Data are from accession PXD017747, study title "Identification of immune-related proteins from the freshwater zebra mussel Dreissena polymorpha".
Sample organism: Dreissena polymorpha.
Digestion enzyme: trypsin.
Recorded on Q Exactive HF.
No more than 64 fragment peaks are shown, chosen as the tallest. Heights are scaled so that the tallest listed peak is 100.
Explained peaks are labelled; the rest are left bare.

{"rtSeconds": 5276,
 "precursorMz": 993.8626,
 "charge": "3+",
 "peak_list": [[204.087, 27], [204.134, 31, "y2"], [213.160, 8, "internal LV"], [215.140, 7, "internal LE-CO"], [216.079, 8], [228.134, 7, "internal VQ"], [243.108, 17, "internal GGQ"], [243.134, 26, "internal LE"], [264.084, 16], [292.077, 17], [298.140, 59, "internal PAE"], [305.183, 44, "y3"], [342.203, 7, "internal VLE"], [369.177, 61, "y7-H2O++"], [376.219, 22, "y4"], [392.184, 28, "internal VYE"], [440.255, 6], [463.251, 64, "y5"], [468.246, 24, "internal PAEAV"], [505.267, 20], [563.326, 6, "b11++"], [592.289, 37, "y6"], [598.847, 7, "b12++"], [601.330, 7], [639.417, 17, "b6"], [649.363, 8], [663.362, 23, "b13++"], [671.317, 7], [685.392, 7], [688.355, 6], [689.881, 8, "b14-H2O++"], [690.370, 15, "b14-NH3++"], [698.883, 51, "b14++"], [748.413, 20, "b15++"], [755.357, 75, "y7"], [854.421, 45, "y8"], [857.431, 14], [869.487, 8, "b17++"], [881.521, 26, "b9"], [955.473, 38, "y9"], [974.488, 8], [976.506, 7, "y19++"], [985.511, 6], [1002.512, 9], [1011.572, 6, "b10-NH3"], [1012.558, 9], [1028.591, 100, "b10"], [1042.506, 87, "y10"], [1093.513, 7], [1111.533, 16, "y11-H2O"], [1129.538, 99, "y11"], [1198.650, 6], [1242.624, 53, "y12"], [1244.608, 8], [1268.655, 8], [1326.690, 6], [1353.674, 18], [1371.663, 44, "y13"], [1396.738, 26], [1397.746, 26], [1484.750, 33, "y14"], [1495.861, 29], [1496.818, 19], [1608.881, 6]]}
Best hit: KLVQGLGGQFPAEAVLELSSTVYESATGK
Probability correct: 99%
Could also be: -
Formula: C133H215N33O44 | Calculated monoisotopic mass: 2978.5601 Da | Precursor mass error: +2.0 ppm | Matched intensity: 79% | Backbone bonds with an ion: 20 of 28 | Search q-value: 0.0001 | From protein: Uncharacterized protein (DPMN_187041, A0A9D4I8P9) | Order not fixed by the main ion series: K1-L6, G7-Q9, G28-K29